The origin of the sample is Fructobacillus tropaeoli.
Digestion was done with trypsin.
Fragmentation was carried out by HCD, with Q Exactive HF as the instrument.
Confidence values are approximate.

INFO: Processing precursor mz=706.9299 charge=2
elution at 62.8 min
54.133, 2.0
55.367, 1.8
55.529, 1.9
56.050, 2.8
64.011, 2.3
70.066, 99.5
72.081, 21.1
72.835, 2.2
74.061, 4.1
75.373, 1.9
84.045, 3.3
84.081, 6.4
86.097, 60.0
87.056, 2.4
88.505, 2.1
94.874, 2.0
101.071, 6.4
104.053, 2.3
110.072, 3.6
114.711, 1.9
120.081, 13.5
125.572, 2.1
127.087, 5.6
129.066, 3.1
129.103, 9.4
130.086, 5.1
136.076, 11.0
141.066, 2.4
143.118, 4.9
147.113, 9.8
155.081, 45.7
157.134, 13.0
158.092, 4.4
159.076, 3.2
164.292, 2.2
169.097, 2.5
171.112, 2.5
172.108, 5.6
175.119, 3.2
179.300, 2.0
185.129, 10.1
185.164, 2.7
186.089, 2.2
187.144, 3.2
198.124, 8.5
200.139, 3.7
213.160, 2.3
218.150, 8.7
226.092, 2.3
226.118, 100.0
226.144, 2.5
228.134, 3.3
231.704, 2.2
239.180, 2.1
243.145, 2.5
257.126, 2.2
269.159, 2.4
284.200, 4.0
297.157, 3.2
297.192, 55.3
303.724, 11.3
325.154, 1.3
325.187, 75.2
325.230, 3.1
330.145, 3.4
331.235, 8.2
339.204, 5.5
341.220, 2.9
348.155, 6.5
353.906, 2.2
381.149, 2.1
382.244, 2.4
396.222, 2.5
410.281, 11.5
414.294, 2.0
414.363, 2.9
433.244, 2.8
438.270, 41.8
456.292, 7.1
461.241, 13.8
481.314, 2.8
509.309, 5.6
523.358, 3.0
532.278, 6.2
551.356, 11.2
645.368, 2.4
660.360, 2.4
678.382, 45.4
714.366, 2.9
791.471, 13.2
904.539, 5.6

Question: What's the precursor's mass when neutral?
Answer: Take the m/z, subtract 1.00728, multiply what remains by 2, and you get 1411.845 Da.

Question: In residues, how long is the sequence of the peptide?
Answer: The peptide has 14 residues.

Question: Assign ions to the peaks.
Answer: P immonium at 70.066; V immonium at 72.081; K-NH3 immonium at 84.081; L/I immonium at 86.097; y1-H2O at 129.103; y1-NH3 at 130.086; Y immonium at 136.076; y1 at 147.113; a2 at 157.134; b2 at 185.129; y2-H2O at 200.139; y2 at 218.150; int. APG at 226.118; int. GAV at 228.134; int. AVI at 284.200; int. APGA at 297.157; int. PGAV at 325.187; int. PSY-H2O at 330.145; y3 at 331.235; b4 at 339.204; int. GAVI at 341.220; int. PSY at 348.155; int. PGAVI at 438.270; int. IPSY at 461.241; a6 at 481.314; b6 at 509.309; int. PSYLA at 532.278; int. PGAVII at 551.356; y6 at 678.382; y7 at 791.471

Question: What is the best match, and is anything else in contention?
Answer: LAPGAVIIPSYLAK [0.98]

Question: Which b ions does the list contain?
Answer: b2, b4 and b6.

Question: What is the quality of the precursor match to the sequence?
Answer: Error +1.0 ppm vs. calculated m/z 706.9292.

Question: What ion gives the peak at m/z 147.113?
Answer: At m/z 147.113: y1, corresponding to the last residue (K), charge 1+.

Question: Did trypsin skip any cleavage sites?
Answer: Missed sites: 0.